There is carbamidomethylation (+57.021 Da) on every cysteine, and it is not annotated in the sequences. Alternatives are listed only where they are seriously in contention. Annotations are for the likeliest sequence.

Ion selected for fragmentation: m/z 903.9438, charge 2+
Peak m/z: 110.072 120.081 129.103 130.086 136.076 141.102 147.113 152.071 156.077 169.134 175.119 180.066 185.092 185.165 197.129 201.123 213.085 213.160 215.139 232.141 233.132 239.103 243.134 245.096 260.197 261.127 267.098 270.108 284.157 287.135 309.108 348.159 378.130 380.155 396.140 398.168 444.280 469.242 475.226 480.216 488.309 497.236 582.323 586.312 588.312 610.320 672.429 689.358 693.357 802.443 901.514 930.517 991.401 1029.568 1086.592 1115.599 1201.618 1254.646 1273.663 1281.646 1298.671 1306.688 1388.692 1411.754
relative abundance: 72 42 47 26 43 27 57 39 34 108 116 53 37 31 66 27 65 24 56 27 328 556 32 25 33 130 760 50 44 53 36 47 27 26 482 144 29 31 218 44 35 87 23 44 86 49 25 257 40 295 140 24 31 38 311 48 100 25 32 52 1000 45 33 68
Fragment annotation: 147.113 y1 +K; 260.197 y2 +L; 488.309 y4 +DL; 672.429 y6 +AL; 930.517 y8 +EE; 1115.599 y10 +GQ; 1273.663 y12 +GT; 1388.692 y13 +D; 261.127 b2 +M(ox)I; 348.159 b3 +S; 129.103 y1-H2O; 130.086 y1-NH3; 197.129 b2-CH4SO; 233.132 a2
Match: M(ox)ISADGTGQEEALDLLK, strong
Explained intensity: 13%
Taxon: Spodoptera frugiperda
Residues the ladder does not order: M1-I2, G6-T7, G8-Q9, A12-L13, D14-L15

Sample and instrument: The study's record names Spodoptera frugiperda and Trichoplusia ni. Sample details: strain: Sf21; material: cells; extract: tryptic peptides, high pH reversed-phase prefractionated; method: MaxQuant Andromeda peak list, HCD FTMS. Digestion was done with trypsin. Peaks come from MaxQuant's processed lists, in which most multiply charged fragments are given as 1+.